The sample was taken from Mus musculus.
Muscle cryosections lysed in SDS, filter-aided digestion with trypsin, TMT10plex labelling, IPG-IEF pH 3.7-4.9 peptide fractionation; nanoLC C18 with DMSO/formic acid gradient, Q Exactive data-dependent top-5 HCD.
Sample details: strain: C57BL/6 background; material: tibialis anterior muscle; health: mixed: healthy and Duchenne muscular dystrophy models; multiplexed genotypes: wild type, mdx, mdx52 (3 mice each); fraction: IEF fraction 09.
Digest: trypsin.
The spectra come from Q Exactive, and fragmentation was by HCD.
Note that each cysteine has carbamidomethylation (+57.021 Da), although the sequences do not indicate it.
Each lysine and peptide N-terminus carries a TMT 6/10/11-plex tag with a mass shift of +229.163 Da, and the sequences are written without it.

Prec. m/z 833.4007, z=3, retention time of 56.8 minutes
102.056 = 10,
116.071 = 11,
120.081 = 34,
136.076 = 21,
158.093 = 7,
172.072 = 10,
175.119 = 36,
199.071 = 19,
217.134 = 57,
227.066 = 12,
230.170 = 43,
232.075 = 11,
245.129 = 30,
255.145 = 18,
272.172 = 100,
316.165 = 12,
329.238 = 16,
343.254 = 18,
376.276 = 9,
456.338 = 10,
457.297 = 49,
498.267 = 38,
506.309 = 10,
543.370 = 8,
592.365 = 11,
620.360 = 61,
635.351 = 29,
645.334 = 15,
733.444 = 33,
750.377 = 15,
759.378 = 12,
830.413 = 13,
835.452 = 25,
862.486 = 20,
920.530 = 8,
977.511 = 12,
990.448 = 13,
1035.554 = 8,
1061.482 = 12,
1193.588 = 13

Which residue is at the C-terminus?
Arginine, written R.

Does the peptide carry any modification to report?
No, nothing to report.

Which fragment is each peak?
ion	m/z
Imm-E	102.06
Imm-F	120.08
Imm-Y	136.08
y1-NH3	158.09
y1	175.12
internal PF-CO	217.13
cleaved tag	230.17
internal AC	232.08
internal PF	245.13
y2-NH3	255.15
y2	272.17
internal PFA	316.17
b1	329.24
b2	457.30
y4	498.27
a3	592.37
b3	620.36
y5	645.33
b4	733.44
y6	759.38
y7	830.41
b5	862.49
b6	977.51
y8	990.45
y9	1061.48
b8	1193.59

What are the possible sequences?
VQYLEDTDPFACANFPEPR 99%